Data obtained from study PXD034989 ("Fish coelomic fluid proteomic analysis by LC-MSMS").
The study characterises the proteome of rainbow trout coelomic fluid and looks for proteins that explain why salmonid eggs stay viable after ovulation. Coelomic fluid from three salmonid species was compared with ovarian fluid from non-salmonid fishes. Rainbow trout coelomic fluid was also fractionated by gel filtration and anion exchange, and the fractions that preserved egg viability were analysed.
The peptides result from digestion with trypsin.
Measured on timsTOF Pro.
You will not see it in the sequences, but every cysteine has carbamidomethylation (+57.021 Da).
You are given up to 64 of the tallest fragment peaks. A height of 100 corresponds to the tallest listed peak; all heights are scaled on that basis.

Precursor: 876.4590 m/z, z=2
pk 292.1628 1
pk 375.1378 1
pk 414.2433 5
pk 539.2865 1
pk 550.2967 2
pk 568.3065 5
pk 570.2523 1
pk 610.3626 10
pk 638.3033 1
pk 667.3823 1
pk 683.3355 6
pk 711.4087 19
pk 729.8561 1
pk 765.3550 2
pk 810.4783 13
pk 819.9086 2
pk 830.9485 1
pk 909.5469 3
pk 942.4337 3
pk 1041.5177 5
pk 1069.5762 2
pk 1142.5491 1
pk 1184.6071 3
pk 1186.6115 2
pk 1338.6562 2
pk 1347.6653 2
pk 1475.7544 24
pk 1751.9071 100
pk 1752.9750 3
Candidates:
* LYKYDCVVTPVPAAR (high, 99%)
Molecular formula: C80H126N20O22S | Theoretical neutral mass: 1750.9076 Da | Precursor error: -2.4 ppm | Bonds covered: 10 of 14 | Protein match: Antihemorrhagic factor cHLP-B-like (fetub, A0A8C9YDK9) | Position in protein: 130-144
Peak annotations: 292.1628 -> int YK, 414.2433 -> y4, 550.2967 -> b4-H2O, 568.3065 -> b4, 570.2523 -> int YKYD, 610.3626 -> y6, 683.3355 -> b5, 711.4087 -> y7, 810.4783 -> y8, 819.9086 -> y14²⁺, 909.5469 -> y9, 942.4337 -> b7, 1069.5762 -> y10, 1142.5491 -> b9, 1184.6071 -> y11, 1338.6562 -> b11, 1347.6653 -> y12, 1475.7544 -> y13, 1751.9071 -> p